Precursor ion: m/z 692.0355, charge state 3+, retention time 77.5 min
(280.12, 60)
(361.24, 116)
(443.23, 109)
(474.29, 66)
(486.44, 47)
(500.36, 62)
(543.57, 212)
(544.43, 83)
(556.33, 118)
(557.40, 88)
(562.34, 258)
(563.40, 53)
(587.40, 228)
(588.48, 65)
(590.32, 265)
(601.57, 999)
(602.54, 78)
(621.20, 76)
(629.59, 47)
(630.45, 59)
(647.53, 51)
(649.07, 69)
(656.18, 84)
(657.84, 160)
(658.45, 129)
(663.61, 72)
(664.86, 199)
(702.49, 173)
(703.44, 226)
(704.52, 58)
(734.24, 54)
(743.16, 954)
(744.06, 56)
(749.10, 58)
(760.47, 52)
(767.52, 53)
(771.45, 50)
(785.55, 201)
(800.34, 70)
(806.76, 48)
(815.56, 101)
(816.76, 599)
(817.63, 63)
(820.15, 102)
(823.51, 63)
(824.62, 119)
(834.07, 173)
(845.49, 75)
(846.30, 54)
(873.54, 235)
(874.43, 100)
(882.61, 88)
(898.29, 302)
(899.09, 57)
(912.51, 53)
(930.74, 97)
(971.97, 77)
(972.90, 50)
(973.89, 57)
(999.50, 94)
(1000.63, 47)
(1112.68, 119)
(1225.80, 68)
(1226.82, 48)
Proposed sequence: KC[Trioxidation]YFLGIDRDIDTLILK (leaning)
Observed mass: 2073.085 Da
Ion assignments: {"280.12": "b2", "443.23": "b3", "486.44": "y4", "587.40": "y5", "588.48": "y5 13C", "590.32": "b4", "601.57": "y10(2+)", "630.45": "b10(2+)", "657.84": "y11(2+)", "702.49": "y6", "703.44": "b5", "704.52": "b5 13C", "743.16": "y13(2+)", "760.47": "b6", "815.56": "y7", "816.76": "y14(2+)", "845.49": "a7", "873.54": "b7", "874.43": "b7 13C", "898.29": "y15(2+)", "930.74": "y8"}

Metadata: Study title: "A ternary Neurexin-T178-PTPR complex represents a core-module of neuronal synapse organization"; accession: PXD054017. The study covers Mus musculus and Rattus norvegicus. Sample conditions: material: brain membrane fraction; treatment: affinity purification with anti-NRX1-3; method: Orbitrap Elite, CID top10. Proteins were proteolysed with trypsin. Ion dissociation was performed by CID. Fragment masses are of low resolution, good to about 0.5 m/z.